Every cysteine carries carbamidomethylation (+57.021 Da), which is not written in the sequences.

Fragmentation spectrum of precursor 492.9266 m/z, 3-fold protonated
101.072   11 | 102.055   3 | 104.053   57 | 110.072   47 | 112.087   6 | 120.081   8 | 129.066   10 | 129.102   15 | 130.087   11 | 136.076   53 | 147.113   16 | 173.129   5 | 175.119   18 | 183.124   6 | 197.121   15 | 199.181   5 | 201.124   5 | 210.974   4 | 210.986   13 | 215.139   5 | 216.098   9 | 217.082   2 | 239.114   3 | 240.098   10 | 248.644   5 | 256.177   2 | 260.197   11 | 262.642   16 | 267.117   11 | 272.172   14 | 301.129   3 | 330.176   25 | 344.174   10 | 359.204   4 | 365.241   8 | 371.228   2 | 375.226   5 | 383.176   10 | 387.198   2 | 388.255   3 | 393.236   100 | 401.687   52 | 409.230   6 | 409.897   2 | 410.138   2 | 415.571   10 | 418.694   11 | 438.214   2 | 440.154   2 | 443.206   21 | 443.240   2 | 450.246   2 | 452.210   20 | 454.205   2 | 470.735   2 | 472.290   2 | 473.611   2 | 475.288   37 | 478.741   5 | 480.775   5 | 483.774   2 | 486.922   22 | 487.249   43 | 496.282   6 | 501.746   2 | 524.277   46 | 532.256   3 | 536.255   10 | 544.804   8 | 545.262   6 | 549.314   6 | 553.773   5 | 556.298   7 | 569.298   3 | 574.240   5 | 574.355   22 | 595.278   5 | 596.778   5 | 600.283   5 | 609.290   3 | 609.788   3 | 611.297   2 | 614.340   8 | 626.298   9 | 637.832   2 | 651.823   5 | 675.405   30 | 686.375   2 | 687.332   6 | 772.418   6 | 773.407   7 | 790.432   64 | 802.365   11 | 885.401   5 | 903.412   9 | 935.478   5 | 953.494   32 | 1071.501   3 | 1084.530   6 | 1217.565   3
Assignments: immonium Q (101.072); immonium M (104.053); immonium H (110.072); immonium R-NH3 (112.087); b2-NH3²⁺ (120.081); y1-H2O (129.102); y1-NH3 (130.087); immonium Y (136.076); y1 (147.113); int(TV-CO) (173.129); b3²⁺ (197.121); int(TV) (201.124); int(SQ) (216.098); int(DT) (217.082); b2 (256.177); y2 (260.197); b4²⁺ (262.642); b5²⁺ (344.174); a3 (365.241); y3-NH3 (371.228); b3-H2O (375.226); y3 (388.255); b3 (393.236); b6²⁺ (401.687); int(MYD) (410.138); b7-H2O²⁺ (443.206); b7²⁺ (452.210); y4 (475.288); p-H2O³⁺ (486.922); p-NH3³⁺ (487.249); a4 (496.282); b8²⁺ (501.746); b4 (524.277); b9-H2O²⁺ (536.255); b9²⁺ (545.262); y5 (574.355); b10-H2O²⁺ (600.283); b10²⁺ (609.290); b10²⁺ iso1 (609.788); y10²⁺ (611.297); y11-H2O²⁺ (651.823); y6 (675.405); y7-H2O (772.418); y7-NH3 (773.407); y7 (790.432); b6 (802.365); b7-H2O (885.401); b7 (903.412); y8-H2O (935.478); y8 (953.494); b9-H2O (1071.501); y9 (1084.530); b10 (1217.565)
Rank 1: RVHMYDTVSQIK
Match confidence: almost certain, 99%
Theoretical neutral mass: 1475.7555 Da; Precursor mass error: +1.7 ppm; Backbone bonds with an ion: 10 of 11; Organism: Homo sapiens; Stretches of unproven order: R1-V2

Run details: The sample comes from Homo sapiens. Sample conditions: strain: U2OS; material: cells; method: Q Exactive HF; fraction: F5. Digestion was done with trypsin. Fragmentation type: HCD.